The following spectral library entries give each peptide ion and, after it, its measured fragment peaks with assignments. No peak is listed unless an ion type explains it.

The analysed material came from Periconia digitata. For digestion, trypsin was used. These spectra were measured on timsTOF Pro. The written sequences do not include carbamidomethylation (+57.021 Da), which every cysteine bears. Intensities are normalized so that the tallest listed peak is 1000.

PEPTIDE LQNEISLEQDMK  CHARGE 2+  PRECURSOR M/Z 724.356
	225.122 : 20 "b2-NH3"
	242.146 : 52 "b2"
	356.192 : 76 "b3"
	357.175 : 40 "internal NEI"
	393.174 : 64 "y3"
	457.237 : 59 "a4"
	468.204 : 71 "b4-NH3"
	485.231 : 260 "b4"
	504.204 : 45 "y4-NH3"
	521.232 : 107 "y4"
	570.321 : 54 "a5"
	581.288 : 60 "b5-NH3"
	598.315 : 135 "b5"
	632.265 : 36 "y5-H2O"
	650.276 : 327 "y5"
	667.333 : 38 "b6-H2O"
	668.313 : 80 "b6-NH3"
	685.343 : 41 "b6"
	715.345 : 25 "precursor-H2O++"
	763.360 : 267 "y6"
	781.411 : 40 "b7-NH3"
	798.422 : 30 "b7"
	832.369 : 31 "y7-H2O"
	850.392 : 1000 "y7"
	946.453 : 33 "y8-NH3"
	963.475 : 523 "y8"
	1074.504 : 23 "y9-H2O"
	1092.520 : 282 "y9"
	1189.540 : 104 "y10-NH3"
	1206.561 : 828 "y10"
	1316.608 : 157 "y11-H2O"
	1317.585 : 66 "y11-NH3"
	1334.606 : 202 "y11"
	1447.694 : 539 "precursor"
Confidence in the match: 99%

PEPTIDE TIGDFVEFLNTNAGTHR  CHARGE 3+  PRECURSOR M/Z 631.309
	470.239 : 21 "y4"
	541.278 : 45 "y5"
	655.317 : 31 "y6"
	679.836 : 17 "y12++"
	753.372 : 17 "y13++"
	753.873 : 26 "y13++ iso1"
	756.375 : 43 "y7"
	762.363 : 16 "b7"
	830.381 : 15 "y15-H2O++"
	830.887 : 74 "y15-NH3++"
	870.412 : 118 "y8"
	983.497 : 54 "y9"
	1130.572 : 72 "y10"
	1242.601 : 29 "y11-NH3"
	1259.600 : 39 "y11"
	1341.660 : 17 "y12-NH3"
	1488.693 : 23 "y13-NH3"
	1677.787 : 1000 "y15"
	1891.925 : 117 "precursor"
Confidence in the match: 99%

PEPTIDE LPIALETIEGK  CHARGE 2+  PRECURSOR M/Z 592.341
	333.170 : 23 "y3"
	367.267 : 32 "a4"
	395.262 : 79 "b4"
	428.242 : 20 "y4-H2O"
	430.740 : 31 "y8++"
	508.345 : 20 "b5"
	547.301 : 67 "y5"
	676.353 : 137 "y6"
	710.443 : 16 "a7"
	720.424 : 27 "b7-H2O"
	738.433 : 22 "b7"
	789.429 : 329 "y7"
	860.467 : 764 "y8"
	955.542 : 16 "y9-H2O"
	973.551 : 574 "y9"
	980.572 : 73 "b9"
	1070.607 : 1000 "y10"
	1183.682 : 709 "precursor"
Confidence in the match: 99%